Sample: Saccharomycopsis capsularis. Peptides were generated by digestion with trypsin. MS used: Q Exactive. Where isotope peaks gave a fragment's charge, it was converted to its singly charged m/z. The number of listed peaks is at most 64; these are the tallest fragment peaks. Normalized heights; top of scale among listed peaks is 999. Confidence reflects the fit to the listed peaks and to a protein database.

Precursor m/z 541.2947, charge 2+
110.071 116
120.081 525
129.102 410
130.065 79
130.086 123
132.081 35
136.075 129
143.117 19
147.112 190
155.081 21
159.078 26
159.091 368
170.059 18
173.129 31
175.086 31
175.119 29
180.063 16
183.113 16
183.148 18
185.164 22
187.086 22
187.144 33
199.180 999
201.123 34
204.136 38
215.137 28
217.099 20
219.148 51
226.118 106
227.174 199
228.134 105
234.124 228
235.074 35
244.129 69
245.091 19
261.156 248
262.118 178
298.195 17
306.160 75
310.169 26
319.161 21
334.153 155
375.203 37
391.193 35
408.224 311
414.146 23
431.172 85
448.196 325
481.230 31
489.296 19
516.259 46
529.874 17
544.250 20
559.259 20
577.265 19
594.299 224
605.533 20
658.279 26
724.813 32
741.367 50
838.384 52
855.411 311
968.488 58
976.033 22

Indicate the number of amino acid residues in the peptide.
Residues: 8.

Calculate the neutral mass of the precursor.
1080.575 Da = 2 × (m/z − 1.00728).

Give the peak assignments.
immonium F = 120.08; y1-H2O = 129.10; y1-NH3 = 130.09; y1 = 147.11; immonium W = 159.09; a2 = 199.18; b2 = 227.17; internal-LN = 228.13; internal-NF-CO = 234.12; y2-NH3 = 244.13; y2 = 261.16; internal-NF = 262.12; internal-FW-CO = 306.16; internal-FW = 334.15; internal-LNF = 375.20; y3-NH3 = 391.19; y3 = 408.22; internal-NFW = 448.20; y4 = 594.30; y5 = 741.37; y6-NH3 = 838.38; y6 = 855.41; y7 = 968.49

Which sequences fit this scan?
LLNFWFNK, secure

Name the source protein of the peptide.
Esl2 protein (DASC09_039540, A0AAV5QQD6, Saccharomycopsis crataegensis), residues 737 to 744.